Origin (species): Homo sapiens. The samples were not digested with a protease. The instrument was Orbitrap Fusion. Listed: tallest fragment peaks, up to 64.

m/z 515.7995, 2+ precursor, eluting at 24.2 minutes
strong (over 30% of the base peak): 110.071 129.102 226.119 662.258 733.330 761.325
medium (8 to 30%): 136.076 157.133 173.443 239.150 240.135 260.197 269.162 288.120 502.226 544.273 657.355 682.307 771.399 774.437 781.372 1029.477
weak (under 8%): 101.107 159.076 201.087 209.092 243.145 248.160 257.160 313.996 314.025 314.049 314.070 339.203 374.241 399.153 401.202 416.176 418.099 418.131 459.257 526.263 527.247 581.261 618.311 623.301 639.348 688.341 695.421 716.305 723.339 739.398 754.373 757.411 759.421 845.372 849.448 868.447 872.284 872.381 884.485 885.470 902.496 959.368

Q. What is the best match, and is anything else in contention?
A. {"KQSAELNKL": "99%"}

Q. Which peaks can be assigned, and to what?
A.
ion	m/z
y7	774.437
b6	657.355
y2	260.197
b2-18	239.150
b2-17	240.135
b7	771.399
b5	544.273
y7-17	757.411
y8-17	885.470
b7-17	754.373
y8	902.496
b5-17	527.247
b2	257.160
y8-18	884.485
b6-18	639.348
a1	101.107
b5-18	526.263
y3	374.241

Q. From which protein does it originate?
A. Kinectin (KTN1, Q86UP2), residues 443 to 451.

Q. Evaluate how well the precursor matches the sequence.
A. Error in ppm: +2.5 (calculated m/z 515.7982).

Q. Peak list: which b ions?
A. b2, b5, b6 and b7.

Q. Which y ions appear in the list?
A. y2, y3, y7 and y8.